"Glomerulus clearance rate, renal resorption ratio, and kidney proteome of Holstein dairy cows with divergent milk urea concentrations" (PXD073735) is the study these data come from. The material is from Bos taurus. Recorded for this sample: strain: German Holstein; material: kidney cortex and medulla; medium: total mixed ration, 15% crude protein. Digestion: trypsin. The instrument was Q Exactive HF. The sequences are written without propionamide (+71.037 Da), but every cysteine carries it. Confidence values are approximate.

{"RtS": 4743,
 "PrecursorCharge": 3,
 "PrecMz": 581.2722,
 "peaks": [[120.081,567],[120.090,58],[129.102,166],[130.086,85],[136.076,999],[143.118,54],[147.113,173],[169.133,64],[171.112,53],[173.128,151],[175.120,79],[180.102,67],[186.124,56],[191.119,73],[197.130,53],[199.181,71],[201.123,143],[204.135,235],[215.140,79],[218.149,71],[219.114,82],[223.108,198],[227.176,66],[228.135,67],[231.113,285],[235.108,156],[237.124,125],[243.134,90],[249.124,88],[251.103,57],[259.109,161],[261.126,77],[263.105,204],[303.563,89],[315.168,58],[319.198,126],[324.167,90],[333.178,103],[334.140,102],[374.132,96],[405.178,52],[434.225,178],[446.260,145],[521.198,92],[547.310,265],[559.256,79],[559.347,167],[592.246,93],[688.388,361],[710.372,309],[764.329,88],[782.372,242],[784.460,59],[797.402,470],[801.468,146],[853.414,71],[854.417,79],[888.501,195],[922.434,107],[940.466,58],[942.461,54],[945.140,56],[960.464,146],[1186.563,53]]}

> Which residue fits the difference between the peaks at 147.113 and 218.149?
Delta = 71.036; match: alanine (A) (residue mass 71.037).

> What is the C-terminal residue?
It is lysine (K).

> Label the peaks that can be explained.
147.113 y1 +K
218.149 y2 +A
319.198 y3 +T
434.225 y4 +D
547.310 y5 +L
710.372 y6 +Y
797.402 y7 +S
960.464 y8 +Y
129.102 y1-H2O
130.086 y1-NH3
201.123 y2-NH3
942.461 y8-H2O
1186.563 y11-NH3
259.109 b2-H2O
374.132 b3-H2O
521.198 b4-H2O
592.246 b5-H2O
764.329 b7-H2O
249.124 a2
191.119 int(FA-CO)
219.114 int(FA)
223.108 int(YS-CO)
251.103 int(YS)
334.140 int(DFA)
405.178 int(DFAA)
120.081 F immonium
136.076 Y immonium

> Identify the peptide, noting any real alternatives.
1. EFDFAATYSYLDTAK (confident, 99%)
Likely co-fragmented peptide: VSHVSTGGGASLELLEGK/3 at m/z 580.97, with y2 204.135, b3 324.167, y3 333.178, y4 446.260, y5 559.347, y6 688.388, y7 801.468, b10 853.414, y8 888.501